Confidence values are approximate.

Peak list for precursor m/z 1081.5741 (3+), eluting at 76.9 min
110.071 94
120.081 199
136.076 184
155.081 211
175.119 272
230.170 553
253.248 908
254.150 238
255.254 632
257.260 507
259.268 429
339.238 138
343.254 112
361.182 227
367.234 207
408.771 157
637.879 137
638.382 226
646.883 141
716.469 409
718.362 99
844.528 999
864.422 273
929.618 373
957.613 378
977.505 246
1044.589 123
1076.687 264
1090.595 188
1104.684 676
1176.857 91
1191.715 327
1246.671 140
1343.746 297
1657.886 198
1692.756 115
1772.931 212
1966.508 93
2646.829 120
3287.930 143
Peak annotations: b3 (844.53), b5 (1104.68), cleaved tag (230.17), b2 (716.47), b4 (957.61), a4 (929.62), b6 (1191.72), y12 (1343.75), y7 (864.42), y1 (175.12), a5 (1076.69), y8 (977.51), internal PGV (254.15), y3 (361.18), internal PG (155.08), internal PGVL (367.23), imm F (120.08), b10 (1657.89), y9 (1090.60), imm Y (136.08), b7++ (646.88), y11 (1246.67), b7-H2O++ (637.88)
Best hit: [+229.1629]-K[+229.1629]EQIFSTYSDNQPGVLIQVFEGER
Estimated probability: 99%
Not ruled out: nothing close
PTMs: a TMT 6/10/11-plex tag on the N-terminus and a TMT 6/10/11-plex tag on K1; Chemical formula: C140[13C]8H230N34[15N]2O45; Theoretical neutral mass: 3241.7025 Da; Precursor mass error: -0.6 ppm; Intensity explained: 63%; Cleavages seen: 14 of 23; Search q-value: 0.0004; Observed mass: 3241.700 Da

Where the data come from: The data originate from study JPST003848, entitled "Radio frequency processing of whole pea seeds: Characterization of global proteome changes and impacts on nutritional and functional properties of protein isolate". The sample was obtained from Lathyrus oleraceus subsp. oleraceus. Sample details: material: seed protein isolate. The digesting enzyme was trypsin. Source instrument: Q Exactive.